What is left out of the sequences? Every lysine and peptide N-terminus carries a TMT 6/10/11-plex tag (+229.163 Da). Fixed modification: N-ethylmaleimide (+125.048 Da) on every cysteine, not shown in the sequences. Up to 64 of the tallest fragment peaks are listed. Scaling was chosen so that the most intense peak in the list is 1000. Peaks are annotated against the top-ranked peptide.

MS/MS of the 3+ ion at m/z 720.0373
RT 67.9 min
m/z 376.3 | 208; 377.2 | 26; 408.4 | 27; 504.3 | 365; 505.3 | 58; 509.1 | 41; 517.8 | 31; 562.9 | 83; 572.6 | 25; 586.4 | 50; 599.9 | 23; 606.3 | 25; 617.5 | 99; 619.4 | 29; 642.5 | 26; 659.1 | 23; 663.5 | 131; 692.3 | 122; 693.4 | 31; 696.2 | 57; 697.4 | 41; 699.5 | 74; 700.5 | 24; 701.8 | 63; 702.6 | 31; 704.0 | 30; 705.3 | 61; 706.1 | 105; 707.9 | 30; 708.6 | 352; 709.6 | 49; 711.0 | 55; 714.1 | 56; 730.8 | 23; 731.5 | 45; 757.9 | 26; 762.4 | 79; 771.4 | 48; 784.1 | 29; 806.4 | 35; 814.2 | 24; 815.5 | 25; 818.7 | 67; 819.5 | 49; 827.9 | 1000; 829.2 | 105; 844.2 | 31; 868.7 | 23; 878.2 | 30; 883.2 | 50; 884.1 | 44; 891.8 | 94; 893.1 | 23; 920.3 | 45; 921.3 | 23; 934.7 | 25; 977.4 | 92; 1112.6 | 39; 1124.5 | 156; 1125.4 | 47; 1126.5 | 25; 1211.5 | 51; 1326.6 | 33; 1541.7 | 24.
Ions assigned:
m/z 376.3: y1 +K
m/z 504.3: y2 +Q
m/z 617.5: y3 +L
m/z 731.5: y4 +N
m/z 517.8: y7++ +SDT
m/z 692.3: b4
m/z 920.3: b5 +C
m/z 977.4: b6 +G
m/z 1124.5: b7 +F
m/z 562.9: b7++
m/z 1211.5: b8 +S
m/z 606.3: b8++
m/z 1326.6: b9 +D
m/z 663.5: b9++
m/z 1541.7: b11 +TN
m/z 771.4: b11++
m/z 827.9: b12++ +L
m/z 891.8: b13++ +Q
m/z 815.5: y5-NH3
m/z 705.3: b10-H2O++
m/z 377.2: y1 13C
m/z 505.3: y2 13C
m/z 693.4: b4 13C
m/z 921.3: b5 13C
m/z 1125.4: b7 13C
What it could be:
- YGEICGFSDTNLQK - 99%
Mods: only the fixed ones
Chemical formula: C90[13C]8H150N20[15N]2O30S
Matched intensity: 60%
Cleavages seen: 10 of 13
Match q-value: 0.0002
Source protein: NLR family member X1 (Nlrx1, Q3TL44)
Location: 306-319
Protein's organism: Mus musculus
Neutral mass: 2157.090 Da

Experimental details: The biological source of the sample is Mus musculus. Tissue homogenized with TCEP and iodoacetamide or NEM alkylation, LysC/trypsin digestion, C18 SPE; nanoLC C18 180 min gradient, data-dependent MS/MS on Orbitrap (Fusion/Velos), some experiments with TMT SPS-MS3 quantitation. The digestion used trypsin. Spectra from LTQ Orbitrap Velos, fragmentation method CID. Fragment m/z values are accurate only to about 0.5.